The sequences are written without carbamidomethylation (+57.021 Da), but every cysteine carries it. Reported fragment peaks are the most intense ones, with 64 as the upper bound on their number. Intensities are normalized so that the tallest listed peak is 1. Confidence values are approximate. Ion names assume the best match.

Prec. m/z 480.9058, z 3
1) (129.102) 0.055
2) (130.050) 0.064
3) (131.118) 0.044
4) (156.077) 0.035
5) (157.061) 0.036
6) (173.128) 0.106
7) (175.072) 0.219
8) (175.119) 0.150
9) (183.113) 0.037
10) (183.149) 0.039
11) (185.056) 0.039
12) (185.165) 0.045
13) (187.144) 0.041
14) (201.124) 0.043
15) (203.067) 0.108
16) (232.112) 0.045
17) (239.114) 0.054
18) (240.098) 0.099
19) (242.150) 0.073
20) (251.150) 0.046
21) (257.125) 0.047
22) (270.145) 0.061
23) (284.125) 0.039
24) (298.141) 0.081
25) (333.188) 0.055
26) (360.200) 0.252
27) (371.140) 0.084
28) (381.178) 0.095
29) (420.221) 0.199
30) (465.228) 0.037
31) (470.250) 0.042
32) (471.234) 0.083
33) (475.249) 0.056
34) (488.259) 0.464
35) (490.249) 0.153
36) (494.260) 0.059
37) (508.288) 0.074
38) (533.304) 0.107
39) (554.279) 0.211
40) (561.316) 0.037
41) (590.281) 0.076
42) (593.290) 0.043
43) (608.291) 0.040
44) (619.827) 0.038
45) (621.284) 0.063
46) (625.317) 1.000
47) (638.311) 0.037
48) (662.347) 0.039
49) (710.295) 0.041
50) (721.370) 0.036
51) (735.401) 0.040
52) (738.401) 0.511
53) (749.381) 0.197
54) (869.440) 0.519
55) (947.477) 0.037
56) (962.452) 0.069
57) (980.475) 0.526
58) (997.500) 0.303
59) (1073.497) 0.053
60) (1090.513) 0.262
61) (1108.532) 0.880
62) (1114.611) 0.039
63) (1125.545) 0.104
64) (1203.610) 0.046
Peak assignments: y1 +R (175.119) | y3 +GQ (360.200) | y4 +Q (488.259) | y5 +H (625.317) | y6 +L (738.401) | y7 +M (869.440) | y8 +Q (997.500) | y10^2+ +LQ (619.827) | b2 +DS (203.067) | y4-18 (470.250) | y4-17 (471.234) | y5-17 (608.291) | y6-17 (721.370) | y8-17 (980.475) | y9-17 (1108.532) | b2-18 (185.056) | b3-18 (298.141) | a2 (175.072) | internal SL-28 (173.128) | internal SL-18 (183.113) | internal SL (201.124) | internal LQ (242.150) | internal LH (251.150) | internal QQ (257.125)
Rank 1: DSLQQMLHQGQR
Conf.: 0.99
PTMs: none; Formula: C58H97N21O20S; Theoretical neutral mass: 1439.6939 Da; Explained intensity: 66%; Bonds covered: 8 of 11; Order not shown by the fragments: D1-S2, L3-Q4, G10-Q11
Apparently also in the isolation window: LPPADPTSEISGTR/3 at m/z 480.92, with y3 (333.188) | y4 (420.221) | b5 (494.260) | y5 (533.304) | y6 (662.347) | y7 (749.381) | y9 (947.477)

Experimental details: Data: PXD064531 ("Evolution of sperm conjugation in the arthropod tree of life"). Recorded for this sample: organism: Cuerna striata; material: spermatostyles (pooled from several males); extract: SDS-PAGE gel slice, in-gel tryptic digest; fraction: gel slice 2. Digested with trypsin. The peptides were measured on Orbitrap Fusion Lumos.